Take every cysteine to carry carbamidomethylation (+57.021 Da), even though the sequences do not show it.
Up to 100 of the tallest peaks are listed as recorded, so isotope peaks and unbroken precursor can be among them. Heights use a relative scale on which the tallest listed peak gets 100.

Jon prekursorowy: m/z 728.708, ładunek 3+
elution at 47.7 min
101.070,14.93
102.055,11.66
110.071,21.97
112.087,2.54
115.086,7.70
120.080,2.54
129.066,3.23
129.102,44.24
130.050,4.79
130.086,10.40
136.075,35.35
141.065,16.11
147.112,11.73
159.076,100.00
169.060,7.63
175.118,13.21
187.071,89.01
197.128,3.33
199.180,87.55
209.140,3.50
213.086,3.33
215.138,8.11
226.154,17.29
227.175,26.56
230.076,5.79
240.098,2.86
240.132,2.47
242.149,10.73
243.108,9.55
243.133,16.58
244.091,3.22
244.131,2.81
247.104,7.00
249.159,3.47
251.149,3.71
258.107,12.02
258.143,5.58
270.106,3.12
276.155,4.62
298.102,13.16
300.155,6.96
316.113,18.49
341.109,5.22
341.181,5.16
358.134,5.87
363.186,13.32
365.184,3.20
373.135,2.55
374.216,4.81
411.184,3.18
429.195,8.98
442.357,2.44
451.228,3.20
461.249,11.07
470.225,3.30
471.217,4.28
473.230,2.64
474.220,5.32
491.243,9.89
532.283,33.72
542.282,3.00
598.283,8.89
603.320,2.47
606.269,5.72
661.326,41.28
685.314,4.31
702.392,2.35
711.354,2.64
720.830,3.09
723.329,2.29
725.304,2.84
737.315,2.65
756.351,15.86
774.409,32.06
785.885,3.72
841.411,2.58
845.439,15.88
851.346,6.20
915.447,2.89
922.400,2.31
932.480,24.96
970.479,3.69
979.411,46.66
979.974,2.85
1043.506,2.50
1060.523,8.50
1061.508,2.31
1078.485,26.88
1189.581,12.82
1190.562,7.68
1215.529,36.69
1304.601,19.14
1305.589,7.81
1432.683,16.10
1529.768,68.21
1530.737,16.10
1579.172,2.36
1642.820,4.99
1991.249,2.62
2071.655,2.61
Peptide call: IIEGELPKDEQSALEASAQR
Confidence: 0.99
Modifications: none
Monoisotopic mass: 2183.1070 Da
Explained intensity: 41%
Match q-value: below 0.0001
Order not fixed by the main ion series: E3-E5, A18-Q19
Assignments:
175.118 → y(1)
374.216 → y(3)
461.249 → y(4)
532.283 → y(5)
661.326 → y(6)
774.409 → y(7)
845.439 → y(8)
932.480 → y(9)
1060.523 → y(10)
1189.581 → y(11)
1304.601 → y(12)
1432.683 → y(13)
1529.768 → y(14)
1642.820 → y(15)
227.175 → b(2)
542.282 → b(5)
915.447 → y(9)-NH3
1043.506 → y(10)-NH3
970.479 → y(18)-H2O^2+
199.180 → a(2)
298.102 → internal-EGE-H2O
300.155 → internal-IEG
316.113 → internal-EGE
341.181 → internal-PKD
429.195 → internal-IEGE
470.225 → internal-PKDE
598.283 → internal-PKDEQ
685.314 → internal-PKDEQS
101.070 → imm(Q)
102.055 → imm(E)
112.087 → imm(R-NH3)
Likely also present: DAADNQLQLHVGANMDQSEK (3+, m/z 728.67): y(1) 147.112, b(2) 187.071, b(3) 258.107, y(2) 276.155, y(3) 363.186, b(4) 373.135, y(4) 491.243, y(5) 606.269, y(6) 737.315, y(9) 979.411, y(10) 1078.485

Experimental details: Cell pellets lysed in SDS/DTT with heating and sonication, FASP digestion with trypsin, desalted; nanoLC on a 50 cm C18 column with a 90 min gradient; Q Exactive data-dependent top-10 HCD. Experimental condition: material: cell pellet. The enzyme used for digestion was trypsin. Which instrument? Q Exactive.